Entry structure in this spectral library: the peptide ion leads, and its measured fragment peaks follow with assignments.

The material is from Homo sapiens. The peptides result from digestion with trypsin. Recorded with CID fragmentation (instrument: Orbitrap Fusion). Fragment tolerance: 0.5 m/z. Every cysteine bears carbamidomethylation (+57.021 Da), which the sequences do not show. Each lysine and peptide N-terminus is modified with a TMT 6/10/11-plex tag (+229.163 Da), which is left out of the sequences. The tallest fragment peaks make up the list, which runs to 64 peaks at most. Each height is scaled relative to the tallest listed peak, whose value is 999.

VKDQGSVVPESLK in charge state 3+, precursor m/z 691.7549
230.25=45
376.37=117 y1
392.90=38
401.56=284 b3++
430.15=41
442.59=40
489.47=45 y2
523.45=47
528.38=37
537.48=172 b6++
564.30=35
573.10=193 y9++
576.38=145 y3
577.53=115
578.44=86
587.00=514 b7++
596.00=52
608.43=79
614.46=58
622.74=93
627.63=53
630.00=52
635.61=42
636.61=999 b8++
638.72=71
641.74=34
646.97=38
650.53=40
653.46=39
656.28=90
658.97=215
660.17=129
661.70=50
663.61=222
665.05=164
666.21=33
667.53=101
669.84=103
671.07=140
673.68=444
675.73=104
677.23=119
679.96=152
682.65=140
705.33=48 y4
706.41=41
730.68=34
749.27=51
784.23=49
801.24=42
802.55=751 y5
805.34=57
806.31=59
840.35=62
883.26=41
901.57=99 y6
958.31=89
960.02=70
1224.39=59
1225.38=45
1226.34=45
1227.36=45
1271.50=54
1272.53=56
Estimated probability: 99%

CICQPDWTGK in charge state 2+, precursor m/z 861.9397
362.22=65 a1
376.29=82 y1
390.24=183 b1
433.34=139 y2
473.30=49
475.30=55 a2
503.42=176 b2
534.34=155 y3
582.51=71
635.22=58 a3
663.32=211 b3
680.38=92
700.43=110
703.78=49
720.34=958 y4
721.36=103 y4 isotope
748.41=55
755.23=131
763.32=156 a4
784.73=64
791.26=525 b4
792.34=62 b4 isotope
797.24=76
808.17=265
809.63=55
816.45=163
820.66=74
821.92=79
825.73=91
826.52=137
827.34=70
828.59=57
830.08=684
832.37=68
834.24=72
835.20=140 y5
836.24=70 y5 isotope
837.31=73
839.49=228
840.70=164
843.74=254
845.49=93
846.39=94
847.98=50
849.77=112
852.59=162
853.37=158
932.40=812 y6
934.06=51
1003.39=999 b6
1043.49=124 y7-NH3
1060.21=81
1131.55=223
1132.61=166
1189.35=59 b7
1220.41=266 y8
1290.36=91 b8
1333.59=180 y9
1493.75=90
1564.85=91
1565.82=223
1566.80=142
1567.83=177
1568.78=209
Estimated probability: 99%

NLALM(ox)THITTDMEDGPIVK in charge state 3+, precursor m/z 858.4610
376.23=212 y1
475.35=104 y2
513.85=138 b7++
528.31=124 b3
556.52=103
570.51=135 b8++ or y3-H2O
685.41=233 y4
696.97=140
719.90=111 b11-H2O++
729.09=437 b11++
742.61=563 y5
746.32=103
747.15=115
752.54=262
791.91=128
794.36=171 b12++
797.05=285
804.09=194
806.21=116
815.45=110
818.40=244
819.66=115
823.11=746
824.96=113
826.68=237
828.70=106
831.05=217
831.75=170
832.39=175
833.30=171
834.33=103
836.95=999
838.20=112
839.07=125
840.14=167
841.03=371
842.47=244
843.76=192
844.81=182
846.24=286
847.68=200
849.25=176
876.36=102
891.94=168
909.15=146
916.13=218
916.89=217
944.84=284 b15++
952.89=177
968.31=100
986.24=191
994.69=123
1000.84=209
1017.37=143
1018.41=136
1038.66=476
1071.85=457
1074.40=146
1090.84=493 b18-H2O++
1099.51=252 b18++ or y8-H2O
1117.27=110
1145.33=139
1168.30=168
1434.67=119 y11
Estimated probability: 99%

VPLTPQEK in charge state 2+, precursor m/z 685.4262
230.51=212
246.41=12
301.54=174 a1
312.48=15
329.45=351 b1
330.47=33
365.90=31 y4++
376.46=68 y1
400.44=18
407.57=15
416.58=18
505.66=40 y2
512.65=34
521.69=90 y7++ or b3-H2O
539.71=44 b3
545.42=22
546.44=26
547.66=15
569.35=13
576.59=40
596.44=19
601.51=15
608.45=13
612.30=16
628.91=24
631.60=19
633.35=42 y3
640.52=112 b4
641.73=22
650.22=34
653.67=76
658.30=16
659.32=17
661.33=23
664.00=82
671.29=21
676.67=30 precursor-H2O++
727.95=16
729.70=13
730.75=283 y4
775.06=14
823.32=12
824.30=29
825.37=35
827.76=124
831.39=70
832.68=13
865.26=14
940.33=31
944.39=14
949.05=20
994.34=38
995.49=21
997.37=16
1012.61=12
1023.36=30
1041.75=999 y7
1124.20=31
1140.37=32
1211.41=35
1212.44=49
1213.43=29
1214.39=44
1215.72=34
Estimated probability: 99%